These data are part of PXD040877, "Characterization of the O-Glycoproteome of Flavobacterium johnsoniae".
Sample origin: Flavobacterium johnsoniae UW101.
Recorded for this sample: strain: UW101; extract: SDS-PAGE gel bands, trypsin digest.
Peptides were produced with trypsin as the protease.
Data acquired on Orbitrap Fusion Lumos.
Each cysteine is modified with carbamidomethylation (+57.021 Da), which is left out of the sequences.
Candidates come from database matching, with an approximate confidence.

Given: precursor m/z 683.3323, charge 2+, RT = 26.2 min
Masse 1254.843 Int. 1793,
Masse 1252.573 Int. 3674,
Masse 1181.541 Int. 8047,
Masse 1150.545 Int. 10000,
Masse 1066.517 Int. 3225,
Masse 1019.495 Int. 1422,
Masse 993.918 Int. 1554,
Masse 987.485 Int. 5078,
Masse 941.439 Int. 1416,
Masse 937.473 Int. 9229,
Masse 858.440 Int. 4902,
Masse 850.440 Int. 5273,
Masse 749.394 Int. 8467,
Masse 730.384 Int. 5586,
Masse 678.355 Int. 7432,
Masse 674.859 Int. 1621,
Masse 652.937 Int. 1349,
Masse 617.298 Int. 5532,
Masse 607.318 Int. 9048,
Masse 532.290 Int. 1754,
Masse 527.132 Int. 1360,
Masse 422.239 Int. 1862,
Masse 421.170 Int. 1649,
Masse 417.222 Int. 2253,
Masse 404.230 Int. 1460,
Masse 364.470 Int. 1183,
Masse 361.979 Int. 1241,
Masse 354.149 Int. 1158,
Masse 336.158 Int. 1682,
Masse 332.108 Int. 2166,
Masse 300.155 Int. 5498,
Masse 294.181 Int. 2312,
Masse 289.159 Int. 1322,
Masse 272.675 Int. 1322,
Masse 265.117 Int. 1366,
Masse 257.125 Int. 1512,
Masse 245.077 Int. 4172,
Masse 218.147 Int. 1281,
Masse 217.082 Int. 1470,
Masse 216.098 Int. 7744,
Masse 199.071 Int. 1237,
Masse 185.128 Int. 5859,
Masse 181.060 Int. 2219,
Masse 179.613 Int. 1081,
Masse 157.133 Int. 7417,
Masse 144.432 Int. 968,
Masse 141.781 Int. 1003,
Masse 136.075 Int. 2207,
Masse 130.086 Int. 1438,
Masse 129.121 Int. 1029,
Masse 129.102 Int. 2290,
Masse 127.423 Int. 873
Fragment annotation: y2 +FK (294.18) | y3 +Q (422.24) | y5 +GQ (607.32) | y6 +A (678.36) | y7 +A (749.39) | y8 +T (850.44) | y9 +S (937.47) | y10 +E (1066.52) | y11 +D (1181.54) | y12 +A (1252.57) | b2 +IA (185.13) | b3 +D (300.16) | y1-H2O (129.10) | y1-NH3 (130.09) | y3-H2O (404.23) | y4-H2O (532.29) | a2 (157.13) | internal ES-H2O (199.07) | internal ES (217.08) | internal DE (245.08) | internal QQ (257.13) | internal DES (332.11)
Best candidate: IADESTAAGQQFK, probability 0.99
Mods: none
Theoretical neutral mass: 1364.6572 Da
Precursor error: -5.2 ppm
Intensity explained: 56%
Backbone bonds with an ion: 10 of 12
Protein's organism: Flavobacterium johnsoniae
Observed mass: 1364.650 Da
Order not fixed by the main ion series: G9-Q10, F12-K13